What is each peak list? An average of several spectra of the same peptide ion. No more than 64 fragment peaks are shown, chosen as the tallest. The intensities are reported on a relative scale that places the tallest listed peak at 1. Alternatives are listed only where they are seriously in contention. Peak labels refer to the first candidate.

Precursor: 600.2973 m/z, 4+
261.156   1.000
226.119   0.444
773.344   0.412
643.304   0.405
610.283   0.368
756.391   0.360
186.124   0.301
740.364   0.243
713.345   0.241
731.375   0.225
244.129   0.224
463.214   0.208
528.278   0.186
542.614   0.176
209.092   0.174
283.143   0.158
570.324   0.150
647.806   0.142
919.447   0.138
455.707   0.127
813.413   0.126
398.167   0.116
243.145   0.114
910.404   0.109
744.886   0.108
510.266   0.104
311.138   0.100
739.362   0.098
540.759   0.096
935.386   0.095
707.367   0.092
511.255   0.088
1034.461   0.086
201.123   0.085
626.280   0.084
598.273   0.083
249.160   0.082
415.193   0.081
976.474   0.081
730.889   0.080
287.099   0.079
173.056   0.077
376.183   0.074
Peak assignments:
b2: 173.056
internal GK: 186.124
y2-H2O: 243.145
y2-NH3: 244.129
y2: 261.156
internal YF-CO: 283.143
b3: 287.099
internal YF: 311.138
y3: 376.183
b4-NH3: 398.167
b4: 415.193
y7++: 455.707
y4: 463.214
b5-H2O: 510.266
b5-NH3: 511.255
b5: 528.278
y9++: 540.759
b15+++: 542.614
y10++: 598.273
y5: 610.283
b6-NH3: 626.280
b6: 643.304
y11++: 647.806
b19+++: 713.345
b7-NH3: 739.362
y13++: 740.364
b14++: 744.886
b7: 756.391
y6: 773.344
b15++: 813.413
y7: 910.404
b8: 919.447
b9: 976.474
Proposed sequence: DGNKLDLYGKVDGLHYFSDNK
Confidence in the match: 99%
PTMs: none
Monoisotopic mass: 2397.1601 Da
Intensity explained: 81%
Bonds covered: 17 of 20
Protein's organism: Escherichia coli
Stretches of unproven order: D1-G2, G13-L14, N20-K21

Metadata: The biological source of the sample is Escherichia coli. Fragmentation by HCD.